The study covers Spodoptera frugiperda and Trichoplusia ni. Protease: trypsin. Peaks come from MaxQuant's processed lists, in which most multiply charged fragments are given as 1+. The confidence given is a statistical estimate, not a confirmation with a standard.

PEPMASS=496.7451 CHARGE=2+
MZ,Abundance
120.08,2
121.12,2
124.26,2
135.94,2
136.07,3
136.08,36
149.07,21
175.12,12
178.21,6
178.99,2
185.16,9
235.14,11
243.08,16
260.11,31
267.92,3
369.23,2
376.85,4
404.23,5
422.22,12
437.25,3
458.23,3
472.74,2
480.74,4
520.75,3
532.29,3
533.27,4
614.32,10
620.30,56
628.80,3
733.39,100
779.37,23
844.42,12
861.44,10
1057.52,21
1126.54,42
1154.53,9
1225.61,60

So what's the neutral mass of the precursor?
991.476 Da, which is the difference m/z − 1.00728 multiplied by 2.

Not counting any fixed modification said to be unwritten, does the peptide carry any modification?
Negative.

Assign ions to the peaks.
y1 +R (175.12) | y3 +QT (404.23) | y4 +E (533.27) | y5 +S (620.30) | y6 +L (733.39) | y7 +Q (861.44) | b2 +MQ (260.11) | y7-NH3 (844.42) | y7-H2O++ (422.22) | b2-NH3 (243.08) | QLSE internal (458.23)

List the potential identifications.
1) MQLSEQTR	0.99

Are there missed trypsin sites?
There are none.

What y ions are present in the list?
y1, y3, y4, y5, y6 and y7.

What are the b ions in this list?
b2.